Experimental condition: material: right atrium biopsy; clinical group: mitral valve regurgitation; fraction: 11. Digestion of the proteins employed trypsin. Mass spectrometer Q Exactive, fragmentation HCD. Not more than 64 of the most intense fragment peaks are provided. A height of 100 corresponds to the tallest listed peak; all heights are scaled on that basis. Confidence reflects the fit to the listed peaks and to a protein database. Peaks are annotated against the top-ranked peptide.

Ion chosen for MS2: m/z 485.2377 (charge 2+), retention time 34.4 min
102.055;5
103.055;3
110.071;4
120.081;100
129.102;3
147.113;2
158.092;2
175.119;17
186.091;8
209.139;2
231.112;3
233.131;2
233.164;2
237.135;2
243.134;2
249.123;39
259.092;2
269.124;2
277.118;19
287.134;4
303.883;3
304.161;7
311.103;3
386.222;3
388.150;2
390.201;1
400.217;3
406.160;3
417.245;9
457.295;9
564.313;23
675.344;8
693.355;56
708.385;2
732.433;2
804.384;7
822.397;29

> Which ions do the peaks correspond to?
175.12 = y1 | 304.16 = y2 | 417.25 = y3 | 564.31 = y4 | 693.36 = y5 | 822.40 = y6 | 277.12 = b2 | 406.16 = b3 | 158.09 = y1-17 | 287.13 = y2-17 | 400.22 = y3-17 | 675.34 = y5-18 | 804.38 = y6-18 | 388.15 = b3-18 | 249.12 = a2 | 243.13 = int LQ[+0.9840] | 259.09 = int EE | 390.20 = int EFL | 102.06 = imm. E | 120.08 = imm. F

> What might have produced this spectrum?
- FEEFLQ[+0.9840]R [confident]

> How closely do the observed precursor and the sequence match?
Error in ppm: +0.5 (calculated m/z 485.2375).

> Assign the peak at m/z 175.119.
Ion: y1. m/z: 175.119. Corresponds to the last residue (R), charge 1+.

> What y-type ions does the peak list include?
y1, y2, y3, y4, y5 and y6.